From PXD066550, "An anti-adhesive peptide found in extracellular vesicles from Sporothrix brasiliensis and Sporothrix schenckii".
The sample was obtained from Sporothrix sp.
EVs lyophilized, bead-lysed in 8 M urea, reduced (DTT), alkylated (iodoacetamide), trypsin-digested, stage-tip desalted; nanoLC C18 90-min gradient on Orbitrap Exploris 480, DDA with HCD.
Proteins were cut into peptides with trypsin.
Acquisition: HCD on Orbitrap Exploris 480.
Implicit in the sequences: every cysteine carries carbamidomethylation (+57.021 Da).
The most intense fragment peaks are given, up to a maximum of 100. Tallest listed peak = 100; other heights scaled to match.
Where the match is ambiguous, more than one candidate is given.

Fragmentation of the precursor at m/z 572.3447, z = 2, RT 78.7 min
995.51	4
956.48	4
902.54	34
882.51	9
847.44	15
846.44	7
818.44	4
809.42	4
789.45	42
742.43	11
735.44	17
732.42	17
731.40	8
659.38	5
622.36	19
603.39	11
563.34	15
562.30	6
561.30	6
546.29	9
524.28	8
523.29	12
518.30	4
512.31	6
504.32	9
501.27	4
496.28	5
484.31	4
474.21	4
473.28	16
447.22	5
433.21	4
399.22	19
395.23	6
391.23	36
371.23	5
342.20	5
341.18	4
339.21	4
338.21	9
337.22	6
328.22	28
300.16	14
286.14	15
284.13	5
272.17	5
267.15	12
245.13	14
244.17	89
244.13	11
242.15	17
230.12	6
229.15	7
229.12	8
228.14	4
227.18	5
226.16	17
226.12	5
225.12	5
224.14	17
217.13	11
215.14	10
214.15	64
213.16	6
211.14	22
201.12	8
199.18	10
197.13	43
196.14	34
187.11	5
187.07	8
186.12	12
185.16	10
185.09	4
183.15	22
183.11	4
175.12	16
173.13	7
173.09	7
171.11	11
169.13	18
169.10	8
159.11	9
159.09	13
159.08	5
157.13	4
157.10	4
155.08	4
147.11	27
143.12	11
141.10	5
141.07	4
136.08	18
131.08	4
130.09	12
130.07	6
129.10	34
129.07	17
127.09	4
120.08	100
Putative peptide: QILGEVIFPK (confidence 50%); else QLLGEVIFPK (confidence 50%)
Mass alone cannot separate the I and L versions.
Identified fragments (top candidate):
y1 147.11
y2 244.17
y3 391.23
y4 504.32
y5 603.39
y7 789.45
y7++ 395.23
y8 902.54
b2 242.15
y1-H2O 129.10
y1-NH3 130.09
y2-H2O 226.16
b2-H2O 224.14
b2-NH3 225.12
b3-H2O 337.22
b3-NH3 338.21
b5-H2O 523.29
b6-H2O 622.36
b7-H2O 735.44
b8-H2O 882.51
a2 214.15
precursor-H2O++ 563.34
int(LG-CO) 143.12
int(GE-CO) 159.08
int(LG) 171.11
int(VI-CO) 185.16
int(GE) 187.07
int(IL-CO) 199.18
int(EV-CO) 201.12
int(VI) 213.16
int(FP-CO) 217.13
int(IL) 227.18
int(EV) 229.12
int(FP) 245.13
int(GEV) 286.14
int(LGE) 300.16
int(LGEV) 399.22
imm. F 120.08